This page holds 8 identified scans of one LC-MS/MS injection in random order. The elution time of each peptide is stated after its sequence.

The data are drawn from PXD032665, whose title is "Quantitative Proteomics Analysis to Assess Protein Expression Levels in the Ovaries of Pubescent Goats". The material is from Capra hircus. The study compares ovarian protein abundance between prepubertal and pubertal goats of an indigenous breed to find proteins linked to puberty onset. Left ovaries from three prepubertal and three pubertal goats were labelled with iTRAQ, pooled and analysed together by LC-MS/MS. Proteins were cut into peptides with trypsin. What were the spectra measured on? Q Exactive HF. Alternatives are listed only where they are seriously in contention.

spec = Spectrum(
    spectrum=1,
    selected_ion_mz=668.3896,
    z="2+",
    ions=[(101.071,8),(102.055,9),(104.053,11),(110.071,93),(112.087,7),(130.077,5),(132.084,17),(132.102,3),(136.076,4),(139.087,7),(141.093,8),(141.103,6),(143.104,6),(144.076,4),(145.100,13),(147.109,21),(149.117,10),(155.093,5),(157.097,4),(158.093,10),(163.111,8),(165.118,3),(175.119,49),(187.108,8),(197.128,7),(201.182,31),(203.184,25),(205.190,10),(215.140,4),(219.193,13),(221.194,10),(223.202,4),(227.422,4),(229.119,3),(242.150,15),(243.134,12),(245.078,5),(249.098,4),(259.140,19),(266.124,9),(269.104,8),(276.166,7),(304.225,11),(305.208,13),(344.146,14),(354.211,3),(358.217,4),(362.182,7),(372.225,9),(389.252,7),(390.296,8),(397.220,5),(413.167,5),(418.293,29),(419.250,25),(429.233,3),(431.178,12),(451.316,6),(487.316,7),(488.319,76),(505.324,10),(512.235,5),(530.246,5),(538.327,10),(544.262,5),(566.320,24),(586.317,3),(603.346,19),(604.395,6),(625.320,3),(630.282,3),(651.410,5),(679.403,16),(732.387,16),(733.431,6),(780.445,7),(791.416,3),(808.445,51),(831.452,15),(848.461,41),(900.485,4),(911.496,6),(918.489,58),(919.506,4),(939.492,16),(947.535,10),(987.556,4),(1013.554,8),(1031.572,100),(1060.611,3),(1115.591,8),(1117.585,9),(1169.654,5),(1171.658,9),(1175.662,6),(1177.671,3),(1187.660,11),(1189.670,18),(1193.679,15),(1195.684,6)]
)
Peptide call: (itraq8)-LSVEDVLTR [0.99]
Annotated peaks: {"E immonium": 102.055, "R-NH3 immonium": 112.087, "y1-NH3": 158.093, "y1": 175.119, "y2-NH3": 259.140, "y2": 276.166, "internal-VED": 344.146, "y3-NH3": 372.225, "y3": 389.252, "a1": 390.296, "b1": 418.293, "internal-DVLT": 429.233, "internal-SVED": 431.178, "b2-H2O": 487.316, "y4": 488.319, "b2": 505.324, "y5-NH3": 586.317, "y5": 603.346, "b3": 604.395, "y6": 732.387, "b4": 733.431, "y7": 831.452, "b5": 848.461, "y8-H2O": 900.485, "y8": 918.489, "b6": 947.535, "b7": 1060.611}
Further peaks fit a co-eluting peptide: (itraq8)-NFLEMHQL, 2+, precursor 668.35. Ions: y1 132.102, y3 397.220, b2 566.320, b3 679.403, b4 808.445, b5 939.492
RT: 46.2 min

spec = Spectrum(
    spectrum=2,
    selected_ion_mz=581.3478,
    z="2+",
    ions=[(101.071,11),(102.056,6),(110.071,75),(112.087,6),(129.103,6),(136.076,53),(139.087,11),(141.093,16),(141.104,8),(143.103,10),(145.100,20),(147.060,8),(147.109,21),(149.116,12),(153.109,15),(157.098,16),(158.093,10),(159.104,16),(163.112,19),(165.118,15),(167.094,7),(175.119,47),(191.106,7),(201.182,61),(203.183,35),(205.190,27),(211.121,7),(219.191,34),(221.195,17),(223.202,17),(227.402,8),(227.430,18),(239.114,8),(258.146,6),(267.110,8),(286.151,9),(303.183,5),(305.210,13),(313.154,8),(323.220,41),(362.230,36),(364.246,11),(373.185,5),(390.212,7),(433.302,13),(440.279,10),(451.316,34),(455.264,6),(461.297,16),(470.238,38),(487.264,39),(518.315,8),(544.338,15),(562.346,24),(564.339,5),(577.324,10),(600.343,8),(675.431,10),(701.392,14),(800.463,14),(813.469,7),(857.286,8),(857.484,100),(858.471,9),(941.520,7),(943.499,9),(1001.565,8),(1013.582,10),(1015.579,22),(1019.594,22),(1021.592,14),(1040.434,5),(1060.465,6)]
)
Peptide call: (itraq8)-GVTIPSQR [0.99]
Annotated peaks: {"Q immonium": 101.071, "R-NH3 immonium": 112.087, "y1-NH3": 158.093, "y1": 175.119, "y2-NH3": 286.151, "y2": 303.183, "intact tag": 305.210, "b1": 362.230, "y3-NH3": 373.185, "y3": 390.212, "a2": 433.302, "b2": 461.297, "y4-NH3": 470.238, "y4": 487.264, "b3-H2O": 544.338, "b3": 562.346, "y5": 600.343, "b4": 675.431, "y6": 701.392, "y7": 800.463}
RT: 28.5 min

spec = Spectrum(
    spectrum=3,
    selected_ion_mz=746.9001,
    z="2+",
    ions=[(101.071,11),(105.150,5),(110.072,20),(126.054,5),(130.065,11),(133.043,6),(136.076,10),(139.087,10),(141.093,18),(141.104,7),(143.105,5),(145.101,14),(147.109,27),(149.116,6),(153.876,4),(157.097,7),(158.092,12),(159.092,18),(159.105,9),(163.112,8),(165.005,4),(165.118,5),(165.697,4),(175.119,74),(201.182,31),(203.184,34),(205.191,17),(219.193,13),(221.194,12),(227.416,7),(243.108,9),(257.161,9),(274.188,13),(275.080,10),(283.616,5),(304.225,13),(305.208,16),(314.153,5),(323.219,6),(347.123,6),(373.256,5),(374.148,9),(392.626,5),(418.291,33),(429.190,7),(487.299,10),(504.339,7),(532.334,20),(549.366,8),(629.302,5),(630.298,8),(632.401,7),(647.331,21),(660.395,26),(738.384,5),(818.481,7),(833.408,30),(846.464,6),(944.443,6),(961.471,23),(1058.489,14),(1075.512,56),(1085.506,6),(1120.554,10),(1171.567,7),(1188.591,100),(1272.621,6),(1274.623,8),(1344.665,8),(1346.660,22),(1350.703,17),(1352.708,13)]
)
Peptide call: (itraq8)-LNQWC(cam)NVVR [0.99]
Annotated peaks: {"Q immonium": 101.071, "C(cam) immonium": 133.043, "y1-NH3": 158.092, "W immonium": 159.092, "y1": 175.119, "internal-NQ": 243.108, "y2-NH3": 257.161, "y2": 274.188, "internal-C(cam)N": 275.080, "y3": 373.256, "internal-C(cam)NV": 374.148, "b1": 418.291, "internal-NQW": 429.190, "y4": 487.299, "a2": 504.339, "b2": 532.334, "y5-NH3": 630.298, "a3": 632.401, "y5": 647.331, "b3": 660.395, "parent-NH3++": 738.384, "y6": 833.408, "y7-NH3": 944.443, "y7": 961.471, "y8-NH3": 1058.489, "y8": 1075.512, "b6": 1120.554}
RT: 42.5 min

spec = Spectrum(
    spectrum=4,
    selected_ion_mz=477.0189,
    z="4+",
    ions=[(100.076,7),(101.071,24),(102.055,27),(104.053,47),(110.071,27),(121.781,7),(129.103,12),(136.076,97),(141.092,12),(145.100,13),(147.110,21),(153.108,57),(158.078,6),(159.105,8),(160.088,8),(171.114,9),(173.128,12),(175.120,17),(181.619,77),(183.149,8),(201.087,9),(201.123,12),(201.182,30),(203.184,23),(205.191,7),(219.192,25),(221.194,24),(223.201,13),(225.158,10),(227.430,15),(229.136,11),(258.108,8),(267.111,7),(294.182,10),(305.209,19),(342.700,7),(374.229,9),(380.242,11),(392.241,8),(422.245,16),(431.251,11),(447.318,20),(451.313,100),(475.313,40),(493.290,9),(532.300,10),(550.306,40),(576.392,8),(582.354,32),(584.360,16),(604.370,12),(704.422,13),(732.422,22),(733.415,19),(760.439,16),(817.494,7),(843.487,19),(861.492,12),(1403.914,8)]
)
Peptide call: (itraq8)-STGPITVAEYMK(itraq8) [0.99]
Annotated peaks: {"E immonium": 102.055, "M immonium": 104.053, "Y immonium": 136.076, "intact tag": 305.209, "b1": 392.241, "y1": 451.313, "b2": 493.290, "b3-H2O": 532.300, "b3": 550.306, "y2": 582.354, "b5": 760.439, "b6-H2O": 843.487, "b6": 861.492}
RT: 44.4 min

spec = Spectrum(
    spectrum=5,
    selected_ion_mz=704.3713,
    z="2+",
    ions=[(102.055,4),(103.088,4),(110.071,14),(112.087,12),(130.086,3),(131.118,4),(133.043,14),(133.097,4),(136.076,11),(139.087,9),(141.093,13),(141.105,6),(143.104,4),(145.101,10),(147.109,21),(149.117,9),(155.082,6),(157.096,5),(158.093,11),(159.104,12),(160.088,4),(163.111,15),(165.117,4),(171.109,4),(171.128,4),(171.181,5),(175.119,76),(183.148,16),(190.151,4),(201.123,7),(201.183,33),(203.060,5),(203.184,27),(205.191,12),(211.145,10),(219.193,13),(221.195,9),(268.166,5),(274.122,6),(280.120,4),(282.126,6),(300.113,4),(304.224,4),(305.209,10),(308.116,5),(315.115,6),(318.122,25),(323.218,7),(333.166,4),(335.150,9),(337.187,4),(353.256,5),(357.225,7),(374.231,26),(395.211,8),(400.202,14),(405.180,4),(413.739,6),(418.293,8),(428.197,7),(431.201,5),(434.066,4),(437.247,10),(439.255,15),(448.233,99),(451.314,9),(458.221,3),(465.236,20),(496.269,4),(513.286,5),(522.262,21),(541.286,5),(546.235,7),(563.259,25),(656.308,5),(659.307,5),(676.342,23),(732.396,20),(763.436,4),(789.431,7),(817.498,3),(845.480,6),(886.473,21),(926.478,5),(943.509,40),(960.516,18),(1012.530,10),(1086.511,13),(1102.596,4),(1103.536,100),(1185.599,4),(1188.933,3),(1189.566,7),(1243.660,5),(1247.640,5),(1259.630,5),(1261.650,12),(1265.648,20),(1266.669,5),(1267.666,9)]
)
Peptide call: (itraq8)-C(cam)GPLIDLC(cam)R [0.99]
Annotated peaks: {"R-NH3 immonium": 112.087, "C(cam) immonium": 133.043, "y1-NH3": 158.093, "y1": 175.119, "internal-GPL": 268.166, "y2-NH3": 318.122, "y2": 335.150, "y6++": 395.211, "y3-NH3": 431.201, "a1": 437.247, "internal-PLID": 439.255, "y3": 448.233, "b1": 465.236, "b2": 522.262, "y4-NH3": 546.235, "y4": 563.259, "y5-NH3": 659.307, "y5": 676.342, "b4": 732.396, "y6": 789.431, "b5": 845.480, "y7": 886.473, "y8-NH3": 926.478, "y8": 943.509, "b6": 960.516}
RT: 41.2 min

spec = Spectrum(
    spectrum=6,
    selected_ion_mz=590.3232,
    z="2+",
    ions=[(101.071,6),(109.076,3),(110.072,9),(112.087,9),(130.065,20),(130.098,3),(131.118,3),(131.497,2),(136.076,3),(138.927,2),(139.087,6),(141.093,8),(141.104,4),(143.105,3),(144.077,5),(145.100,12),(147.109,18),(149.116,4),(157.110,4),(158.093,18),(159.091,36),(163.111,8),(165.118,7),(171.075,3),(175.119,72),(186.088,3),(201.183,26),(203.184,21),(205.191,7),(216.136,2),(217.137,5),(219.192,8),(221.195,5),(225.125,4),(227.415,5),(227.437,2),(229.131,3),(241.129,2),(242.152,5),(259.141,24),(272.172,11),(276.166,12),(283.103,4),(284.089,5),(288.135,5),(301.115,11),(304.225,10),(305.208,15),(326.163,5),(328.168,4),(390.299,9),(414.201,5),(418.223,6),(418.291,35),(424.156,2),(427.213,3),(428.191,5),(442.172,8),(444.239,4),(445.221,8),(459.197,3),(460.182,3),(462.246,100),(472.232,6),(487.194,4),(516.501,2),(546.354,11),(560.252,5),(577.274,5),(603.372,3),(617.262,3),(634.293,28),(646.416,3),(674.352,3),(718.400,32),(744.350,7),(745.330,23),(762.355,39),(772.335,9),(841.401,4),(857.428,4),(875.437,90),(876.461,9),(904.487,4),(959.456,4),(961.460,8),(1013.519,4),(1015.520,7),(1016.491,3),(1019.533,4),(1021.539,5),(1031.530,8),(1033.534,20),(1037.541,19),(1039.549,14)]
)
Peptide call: (itraq8)-IQGDWTR [0.99]
Annotated peaks: {"Q immonium": 101.071, "R-NH3 immonium": 112.087, "y1-H2O": 157.110, "y1-NH3": 158.093, "W immonium": 159.091, "y1": 175.119, "internal-QG": 186.088, "y2-NH3": 259.141, "y2": 276.166, "internal-WT": 288.135, "internal-QGD": 301.115, "a1": 390.299, "b1": 418.291, "y3-H2O": 444.239, "y3-NH3": 445.221, "internal-GDWT": 460.182, "y3": 462.246, "internal-QGDW": 487.194, "b2": 546.354, "y4-NH3": 560.252, "y4": 577.274, "b3": 603.372, "y5-NH3": 617.262, "y5": 634.293, "b4": 718.400, "y6-H2O": 744.350, "y6-NH3": 745.330, "y6": 762.355, "b5": 904.487}
RT: 32.5 min

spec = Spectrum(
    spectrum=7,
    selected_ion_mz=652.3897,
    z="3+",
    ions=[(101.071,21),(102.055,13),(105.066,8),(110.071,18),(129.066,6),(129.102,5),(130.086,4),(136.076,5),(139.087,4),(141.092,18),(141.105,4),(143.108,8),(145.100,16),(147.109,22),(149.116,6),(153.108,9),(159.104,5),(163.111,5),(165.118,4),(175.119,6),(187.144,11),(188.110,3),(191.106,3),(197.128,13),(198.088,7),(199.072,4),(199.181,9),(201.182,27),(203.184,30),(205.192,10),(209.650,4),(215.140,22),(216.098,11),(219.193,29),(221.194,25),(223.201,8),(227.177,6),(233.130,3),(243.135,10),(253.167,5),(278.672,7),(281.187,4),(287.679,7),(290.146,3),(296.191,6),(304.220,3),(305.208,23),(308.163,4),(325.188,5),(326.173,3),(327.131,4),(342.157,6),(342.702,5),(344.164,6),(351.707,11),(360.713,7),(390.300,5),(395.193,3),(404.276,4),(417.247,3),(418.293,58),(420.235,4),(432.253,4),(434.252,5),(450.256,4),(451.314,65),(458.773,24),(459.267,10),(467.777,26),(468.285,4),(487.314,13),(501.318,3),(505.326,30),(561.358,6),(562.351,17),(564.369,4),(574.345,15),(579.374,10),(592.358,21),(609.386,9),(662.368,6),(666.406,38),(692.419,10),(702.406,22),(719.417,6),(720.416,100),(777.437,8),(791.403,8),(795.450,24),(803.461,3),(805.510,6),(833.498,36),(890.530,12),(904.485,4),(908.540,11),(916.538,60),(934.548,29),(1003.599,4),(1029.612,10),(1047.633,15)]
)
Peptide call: (itraq8)-LSSQITLLESQK(itraq8) [0.99]
Annotated peaks: {"Q immonium": 101.071, "E immonium": 102.055, "internal-IT-CO": 187.144, "internal-IT-H2O": 197.128, "internal-SQ-H2O": 198.088, "internal-IT": 215.140, "internal-SQ": 216.098, "internal-LE": 243.135, "a1": 390.300, "b1": 418.293, "y1": 451.314, "b2-H2O": 487.314, "b2": 505.326, "y2-NH3": 562.351, "a3": 564.369, "b3-H2O": 574.345, "y2": 579.374, "b3": 592.358, "y3": 666.406, "a4": 692.419, "b4-H2O": 702.406, "b4": 720.416, "y4-H2O": 777.437, "y4": 795.450, "a5": 805.510, "b5": 833.498, "y5-H2O": 890.530, "y5": 908.540, "b6-H2O": 916.538, "b6": 934.548, "y6-H2O": 1003.599, "b7-H2O": 1029.612, "b7": 1047.633}
RT: 47.1 min

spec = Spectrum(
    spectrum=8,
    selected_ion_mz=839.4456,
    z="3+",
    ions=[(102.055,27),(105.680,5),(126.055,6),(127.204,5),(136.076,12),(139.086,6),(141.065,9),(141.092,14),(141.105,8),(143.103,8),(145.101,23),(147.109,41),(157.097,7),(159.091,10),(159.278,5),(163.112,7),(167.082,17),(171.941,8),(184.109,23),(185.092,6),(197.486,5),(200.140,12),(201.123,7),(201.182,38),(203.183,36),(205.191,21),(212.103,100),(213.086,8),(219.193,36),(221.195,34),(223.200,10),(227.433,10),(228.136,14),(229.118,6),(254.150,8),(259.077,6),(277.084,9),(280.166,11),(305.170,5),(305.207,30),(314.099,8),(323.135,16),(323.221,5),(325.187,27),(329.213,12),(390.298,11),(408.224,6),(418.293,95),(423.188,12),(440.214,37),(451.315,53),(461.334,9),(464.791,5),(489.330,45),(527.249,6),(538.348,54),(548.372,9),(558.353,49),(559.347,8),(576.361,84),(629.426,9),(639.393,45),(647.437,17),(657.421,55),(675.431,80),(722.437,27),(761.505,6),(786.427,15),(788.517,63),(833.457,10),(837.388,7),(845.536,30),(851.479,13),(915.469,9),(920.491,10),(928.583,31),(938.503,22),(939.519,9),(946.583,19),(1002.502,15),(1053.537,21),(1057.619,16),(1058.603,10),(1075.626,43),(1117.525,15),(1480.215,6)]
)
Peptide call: (itraq8)-LASVLGTEPNLDSEM(ox)TSK(itraq8) [0.99]
Annotated peaks: {"E immonium": 102.055, "internal-PN-CO": 184.109, "internal-LD-CO": 201.123, "internal-PN": 212.103, "internal-LD": 229.118, "internal-EM(ox)": 277.084, "internal-PNL": 325.187, "a1": 390.298, "b1": 418.293, "internal-PNLD": 440.214, "y1": 451.315, "a2": 461.334, "b2": 489.330, "y2": 538.348, "a3": 548.372, "b3-H2O": 558.353, "b3": 576.361, "y3": 639.393, "a4": 647.437, "b4-H2O": 657.421, "b4": 675.431, "y4": 786.427, "b5": 788.517, "b6": 845.536, "y5": 915.469, "y6-CH4SO": 938.503, "b7": 946.583, "y6": 1002.502, "b8-H2O": 1057.619, "b8": 1075.626, "y7": 1117.525}
RT: 49.4 min